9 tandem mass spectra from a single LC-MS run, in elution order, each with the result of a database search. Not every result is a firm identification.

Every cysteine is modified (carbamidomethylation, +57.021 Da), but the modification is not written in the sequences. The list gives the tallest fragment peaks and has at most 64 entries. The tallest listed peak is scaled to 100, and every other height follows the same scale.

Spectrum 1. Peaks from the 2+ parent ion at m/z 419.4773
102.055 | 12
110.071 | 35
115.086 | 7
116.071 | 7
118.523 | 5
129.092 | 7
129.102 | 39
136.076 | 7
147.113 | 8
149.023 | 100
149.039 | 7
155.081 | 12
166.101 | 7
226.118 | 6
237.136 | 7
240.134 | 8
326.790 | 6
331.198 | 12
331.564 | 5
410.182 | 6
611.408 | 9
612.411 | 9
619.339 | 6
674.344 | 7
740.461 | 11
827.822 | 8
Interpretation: unknown

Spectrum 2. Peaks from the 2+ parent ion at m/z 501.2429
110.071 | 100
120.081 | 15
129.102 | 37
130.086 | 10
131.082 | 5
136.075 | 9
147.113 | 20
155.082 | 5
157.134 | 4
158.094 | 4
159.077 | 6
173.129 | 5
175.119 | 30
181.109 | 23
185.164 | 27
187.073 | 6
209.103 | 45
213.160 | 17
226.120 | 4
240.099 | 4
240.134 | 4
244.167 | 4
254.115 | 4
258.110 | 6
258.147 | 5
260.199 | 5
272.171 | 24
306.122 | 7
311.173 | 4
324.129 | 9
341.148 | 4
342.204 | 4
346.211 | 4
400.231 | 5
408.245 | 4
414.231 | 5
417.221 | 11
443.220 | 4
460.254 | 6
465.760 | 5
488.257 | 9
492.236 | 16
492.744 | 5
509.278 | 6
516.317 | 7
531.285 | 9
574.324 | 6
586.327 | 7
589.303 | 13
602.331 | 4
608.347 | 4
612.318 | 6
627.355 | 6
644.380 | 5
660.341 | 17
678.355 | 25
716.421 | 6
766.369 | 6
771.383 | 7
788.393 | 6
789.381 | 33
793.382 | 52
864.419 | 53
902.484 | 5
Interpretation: no confident match

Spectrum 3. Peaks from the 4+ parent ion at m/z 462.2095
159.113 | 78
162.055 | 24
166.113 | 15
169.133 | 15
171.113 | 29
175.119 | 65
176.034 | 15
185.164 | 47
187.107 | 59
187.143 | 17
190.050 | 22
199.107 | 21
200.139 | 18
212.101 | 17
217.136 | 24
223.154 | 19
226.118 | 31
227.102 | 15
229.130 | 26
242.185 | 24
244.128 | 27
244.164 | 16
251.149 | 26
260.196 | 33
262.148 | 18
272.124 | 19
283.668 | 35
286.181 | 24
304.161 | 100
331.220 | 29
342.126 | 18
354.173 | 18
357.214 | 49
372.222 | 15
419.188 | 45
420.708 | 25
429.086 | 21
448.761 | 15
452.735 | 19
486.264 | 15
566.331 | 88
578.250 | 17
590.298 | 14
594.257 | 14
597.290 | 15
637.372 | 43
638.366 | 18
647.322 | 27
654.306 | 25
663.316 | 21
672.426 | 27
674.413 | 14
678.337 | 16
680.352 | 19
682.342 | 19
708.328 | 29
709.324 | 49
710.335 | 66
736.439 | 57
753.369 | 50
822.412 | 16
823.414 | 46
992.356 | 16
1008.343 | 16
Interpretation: no peptide assigned

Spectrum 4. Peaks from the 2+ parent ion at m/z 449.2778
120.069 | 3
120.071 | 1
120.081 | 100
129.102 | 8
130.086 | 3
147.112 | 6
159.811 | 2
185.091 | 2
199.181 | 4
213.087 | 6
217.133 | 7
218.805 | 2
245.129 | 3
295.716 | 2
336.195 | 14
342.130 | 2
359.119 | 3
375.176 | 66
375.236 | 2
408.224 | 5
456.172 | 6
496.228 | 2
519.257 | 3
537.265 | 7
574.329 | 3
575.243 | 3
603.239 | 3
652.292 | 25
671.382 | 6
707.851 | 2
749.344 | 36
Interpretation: not identified

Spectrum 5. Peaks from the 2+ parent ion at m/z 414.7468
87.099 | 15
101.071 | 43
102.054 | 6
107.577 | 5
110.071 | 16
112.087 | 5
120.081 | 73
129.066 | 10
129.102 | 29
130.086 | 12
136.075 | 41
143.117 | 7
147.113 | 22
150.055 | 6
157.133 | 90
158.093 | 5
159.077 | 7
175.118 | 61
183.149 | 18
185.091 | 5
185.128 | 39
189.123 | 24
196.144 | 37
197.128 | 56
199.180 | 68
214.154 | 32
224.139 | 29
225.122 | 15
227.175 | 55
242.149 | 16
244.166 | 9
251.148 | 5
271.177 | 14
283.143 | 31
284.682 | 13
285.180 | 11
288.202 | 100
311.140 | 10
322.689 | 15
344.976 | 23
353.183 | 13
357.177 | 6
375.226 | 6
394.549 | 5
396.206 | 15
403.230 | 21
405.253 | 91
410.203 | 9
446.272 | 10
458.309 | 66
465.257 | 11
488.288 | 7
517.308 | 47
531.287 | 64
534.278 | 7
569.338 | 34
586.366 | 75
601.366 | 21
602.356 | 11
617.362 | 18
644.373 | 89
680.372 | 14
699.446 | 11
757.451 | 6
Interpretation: ALIQDIR
Confidence in the match: 0.90
Next best: none close
Mods: none | Intensity explained: 32%
Explained peaks:
immonium Q: 101.071
immonium R-NH3: 112.087
a(2): 157.133
y(1)-NH3: 158.093
y(1): 175.118
b(2): 185.128
y(2)-NH3: 271.177
y(2): 288.202
y(5)++: 322.689
internal-IQD: 357.177
y(3): 403.230
y(4): 531.287
y(5): 644.373
y(6): 757.451

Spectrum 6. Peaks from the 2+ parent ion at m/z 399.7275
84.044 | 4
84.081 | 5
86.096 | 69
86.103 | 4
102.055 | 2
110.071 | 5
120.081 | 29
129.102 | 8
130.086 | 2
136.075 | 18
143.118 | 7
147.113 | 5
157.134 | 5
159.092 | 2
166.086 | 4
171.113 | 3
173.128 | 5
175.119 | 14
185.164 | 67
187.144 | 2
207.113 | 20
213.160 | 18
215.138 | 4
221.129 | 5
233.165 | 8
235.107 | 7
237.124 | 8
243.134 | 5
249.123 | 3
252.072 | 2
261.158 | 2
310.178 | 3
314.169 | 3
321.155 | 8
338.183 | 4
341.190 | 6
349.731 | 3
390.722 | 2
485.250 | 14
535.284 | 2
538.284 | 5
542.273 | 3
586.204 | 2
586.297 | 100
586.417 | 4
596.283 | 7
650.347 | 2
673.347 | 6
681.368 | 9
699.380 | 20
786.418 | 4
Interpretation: no peptide assigned

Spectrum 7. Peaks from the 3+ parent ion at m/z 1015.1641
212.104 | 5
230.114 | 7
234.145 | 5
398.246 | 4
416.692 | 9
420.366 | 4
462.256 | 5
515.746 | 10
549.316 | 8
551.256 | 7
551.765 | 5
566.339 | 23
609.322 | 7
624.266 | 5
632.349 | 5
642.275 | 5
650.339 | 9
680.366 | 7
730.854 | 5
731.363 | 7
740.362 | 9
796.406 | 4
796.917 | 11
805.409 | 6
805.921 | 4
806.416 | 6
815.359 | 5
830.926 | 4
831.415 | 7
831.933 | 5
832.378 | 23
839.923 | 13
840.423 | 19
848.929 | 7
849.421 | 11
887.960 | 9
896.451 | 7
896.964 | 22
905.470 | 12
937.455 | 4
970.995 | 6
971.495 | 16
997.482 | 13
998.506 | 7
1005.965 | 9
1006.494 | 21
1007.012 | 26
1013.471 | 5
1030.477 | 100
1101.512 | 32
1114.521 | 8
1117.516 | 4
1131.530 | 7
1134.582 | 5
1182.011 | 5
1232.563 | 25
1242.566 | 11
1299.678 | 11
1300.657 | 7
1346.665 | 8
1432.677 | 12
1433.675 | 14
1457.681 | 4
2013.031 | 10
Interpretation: not identified

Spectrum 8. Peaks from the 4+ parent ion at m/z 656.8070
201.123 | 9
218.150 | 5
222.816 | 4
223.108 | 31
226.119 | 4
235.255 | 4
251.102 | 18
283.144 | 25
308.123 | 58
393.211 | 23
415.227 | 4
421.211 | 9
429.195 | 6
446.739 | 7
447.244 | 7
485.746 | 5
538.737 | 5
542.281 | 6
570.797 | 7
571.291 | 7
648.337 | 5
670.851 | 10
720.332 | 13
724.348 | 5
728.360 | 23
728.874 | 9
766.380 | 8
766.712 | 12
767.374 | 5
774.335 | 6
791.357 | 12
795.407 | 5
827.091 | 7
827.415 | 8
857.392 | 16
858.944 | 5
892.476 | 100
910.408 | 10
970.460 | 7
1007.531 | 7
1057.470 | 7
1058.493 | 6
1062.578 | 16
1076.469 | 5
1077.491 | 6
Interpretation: no peptide assigned

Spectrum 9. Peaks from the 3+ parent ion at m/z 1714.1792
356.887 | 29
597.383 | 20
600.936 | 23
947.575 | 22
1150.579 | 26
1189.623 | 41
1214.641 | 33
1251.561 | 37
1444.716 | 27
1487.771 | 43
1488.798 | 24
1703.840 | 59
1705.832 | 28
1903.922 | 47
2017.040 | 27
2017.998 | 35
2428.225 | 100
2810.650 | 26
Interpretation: not identified

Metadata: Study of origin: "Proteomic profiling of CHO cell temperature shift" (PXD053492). The sample was sourced from Cricetulus griseus. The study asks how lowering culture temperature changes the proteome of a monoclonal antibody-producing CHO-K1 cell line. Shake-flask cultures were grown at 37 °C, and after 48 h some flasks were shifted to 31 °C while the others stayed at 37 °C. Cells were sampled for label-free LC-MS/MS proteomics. Experimental condition: strain: CHO-K1 (monoclonal antibody producing); material: cells; medium: SFM-II; treatment: 37 °C (no shift). Digested with trypsin. These are HCD spectra acquired on Orbitrap Eclipse.